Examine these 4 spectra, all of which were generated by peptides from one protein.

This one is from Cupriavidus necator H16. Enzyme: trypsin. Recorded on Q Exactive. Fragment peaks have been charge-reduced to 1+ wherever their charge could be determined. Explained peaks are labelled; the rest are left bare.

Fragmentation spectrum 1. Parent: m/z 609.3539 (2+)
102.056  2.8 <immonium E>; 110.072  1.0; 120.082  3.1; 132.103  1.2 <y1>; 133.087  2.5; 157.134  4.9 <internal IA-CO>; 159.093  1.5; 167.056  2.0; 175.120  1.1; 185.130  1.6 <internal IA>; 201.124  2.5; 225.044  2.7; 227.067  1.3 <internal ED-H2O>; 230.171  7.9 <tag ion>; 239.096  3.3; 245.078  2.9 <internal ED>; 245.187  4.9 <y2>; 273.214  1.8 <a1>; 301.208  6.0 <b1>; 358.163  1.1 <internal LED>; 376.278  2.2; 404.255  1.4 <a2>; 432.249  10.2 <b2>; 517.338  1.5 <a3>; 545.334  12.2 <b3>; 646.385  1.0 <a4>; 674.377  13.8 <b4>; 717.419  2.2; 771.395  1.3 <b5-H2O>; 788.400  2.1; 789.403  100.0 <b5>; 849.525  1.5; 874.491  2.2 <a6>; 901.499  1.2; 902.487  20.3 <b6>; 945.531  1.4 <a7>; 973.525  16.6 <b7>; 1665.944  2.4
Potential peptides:
  [TMT6plex]-AMLEDIAIL, near certain, 99%

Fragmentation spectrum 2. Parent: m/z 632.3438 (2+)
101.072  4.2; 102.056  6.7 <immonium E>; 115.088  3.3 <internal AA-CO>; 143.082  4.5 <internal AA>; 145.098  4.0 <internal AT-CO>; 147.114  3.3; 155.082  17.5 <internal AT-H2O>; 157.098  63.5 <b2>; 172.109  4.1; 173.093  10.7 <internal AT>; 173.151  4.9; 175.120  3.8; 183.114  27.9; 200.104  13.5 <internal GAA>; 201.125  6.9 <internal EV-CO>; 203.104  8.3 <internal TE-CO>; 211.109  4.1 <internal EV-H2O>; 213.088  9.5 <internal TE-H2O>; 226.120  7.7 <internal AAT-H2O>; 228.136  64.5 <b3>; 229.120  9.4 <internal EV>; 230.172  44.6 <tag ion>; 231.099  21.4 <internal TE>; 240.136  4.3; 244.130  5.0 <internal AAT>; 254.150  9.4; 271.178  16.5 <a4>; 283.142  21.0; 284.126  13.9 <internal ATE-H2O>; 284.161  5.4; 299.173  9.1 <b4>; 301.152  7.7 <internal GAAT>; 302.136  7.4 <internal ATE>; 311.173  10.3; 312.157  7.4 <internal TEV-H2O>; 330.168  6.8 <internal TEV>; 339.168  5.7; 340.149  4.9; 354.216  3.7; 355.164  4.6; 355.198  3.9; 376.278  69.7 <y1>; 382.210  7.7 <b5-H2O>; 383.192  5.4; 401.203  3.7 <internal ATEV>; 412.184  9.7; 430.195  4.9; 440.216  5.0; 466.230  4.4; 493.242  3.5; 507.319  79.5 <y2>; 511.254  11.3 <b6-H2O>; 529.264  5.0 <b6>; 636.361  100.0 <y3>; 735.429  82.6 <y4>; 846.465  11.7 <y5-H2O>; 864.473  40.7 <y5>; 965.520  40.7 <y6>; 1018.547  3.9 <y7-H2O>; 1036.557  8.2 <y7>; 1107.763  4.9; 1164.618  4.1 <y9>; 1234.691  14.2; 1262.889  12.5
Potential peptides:
  VGAATEVEMK[TMT6plex], near certain, 99%

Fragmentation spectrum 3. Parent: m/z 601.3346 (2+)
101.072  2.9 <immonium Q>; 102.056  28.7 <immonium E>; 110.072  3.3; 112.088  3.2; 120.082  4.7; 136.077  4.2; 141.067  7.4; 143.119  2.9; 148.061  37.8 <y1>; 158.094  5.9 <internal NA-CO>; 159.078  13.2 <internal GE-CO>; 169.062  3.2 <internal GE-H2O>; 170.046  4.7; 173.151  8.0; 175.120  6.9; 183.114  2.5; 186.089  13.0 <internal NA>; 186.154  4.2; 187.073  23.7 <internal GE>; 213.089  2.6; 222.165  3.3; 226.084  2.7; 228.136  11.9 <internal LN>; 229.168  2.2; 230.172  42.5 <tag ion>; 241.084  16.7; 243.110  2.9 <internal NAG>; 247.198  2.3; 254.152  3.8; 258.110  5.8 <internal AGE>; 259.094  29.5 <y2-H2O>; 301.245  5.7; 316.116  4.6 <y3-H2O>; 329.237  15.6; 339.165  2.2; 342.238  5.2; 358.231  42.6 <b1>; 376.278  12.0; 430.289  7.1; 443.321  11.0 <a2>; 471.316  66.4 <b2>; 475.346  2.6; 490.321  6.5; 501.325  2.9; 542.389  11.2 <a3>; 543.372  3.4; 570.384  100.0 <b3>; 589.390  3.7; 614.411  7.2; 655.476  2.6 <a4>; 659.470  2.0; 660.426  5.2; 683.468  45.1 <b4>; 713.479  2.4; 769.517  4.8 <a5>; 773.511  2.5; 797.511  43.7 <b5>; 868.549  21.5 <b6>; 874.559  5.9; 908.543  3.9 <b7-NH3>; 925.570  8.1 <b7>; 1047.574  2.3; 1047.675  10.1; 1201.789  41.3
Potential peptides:
  [TMT6plex]-QIVLNAGEE, near certain, 99%

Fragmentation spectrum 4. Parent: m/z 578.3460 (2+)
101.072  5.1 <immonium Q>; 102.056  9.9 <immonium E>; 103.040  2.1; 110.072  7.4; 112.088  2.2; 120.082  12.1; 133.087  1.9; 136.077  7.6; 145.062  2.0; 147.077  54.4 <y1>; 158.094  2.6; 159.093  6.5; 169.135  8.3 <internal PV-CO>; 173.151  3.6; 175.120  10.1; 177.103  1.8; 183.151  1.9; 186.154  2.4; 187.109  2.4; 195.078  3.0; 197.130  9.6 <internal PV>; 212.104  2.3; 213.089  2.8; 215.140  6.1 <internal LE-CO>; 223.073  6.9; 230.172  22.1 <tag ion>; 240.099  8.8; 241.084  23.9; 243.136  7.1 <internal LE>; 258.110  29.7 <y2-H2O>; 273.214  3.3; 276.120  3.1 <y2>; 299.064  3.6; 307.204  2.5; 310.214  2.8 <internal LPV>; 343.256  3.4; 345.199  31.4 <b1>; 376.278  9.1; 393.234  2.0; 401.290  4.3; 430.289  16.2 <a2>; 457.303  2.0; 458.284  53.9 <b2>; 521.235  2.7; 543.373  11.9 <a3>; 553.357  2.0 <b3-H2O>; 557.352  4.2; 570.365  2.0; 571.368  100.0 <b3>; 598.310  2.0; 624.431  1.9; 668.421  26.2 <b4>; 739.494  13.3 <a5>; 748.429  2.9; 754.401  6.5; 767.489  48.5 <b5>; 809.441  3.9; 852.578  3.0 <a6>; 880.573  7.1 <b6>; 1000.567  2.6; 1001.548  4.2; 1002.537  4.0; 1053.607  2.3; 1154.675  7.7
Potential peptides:
  [TMT6plex]-DLLPVLEQ, near certain, 99%

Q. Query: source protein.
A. Chaperonin GroEL (groEL, Q0KDR7).

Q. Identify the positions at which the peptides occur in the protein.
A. DLLPVLEQ (232-239), AMLEDIAIL (287-295), VGAATEVEMK (381-390), QIVLNAGEE (453-461).

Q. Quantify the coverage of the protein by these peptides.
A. 36 of its 547 residues (7%).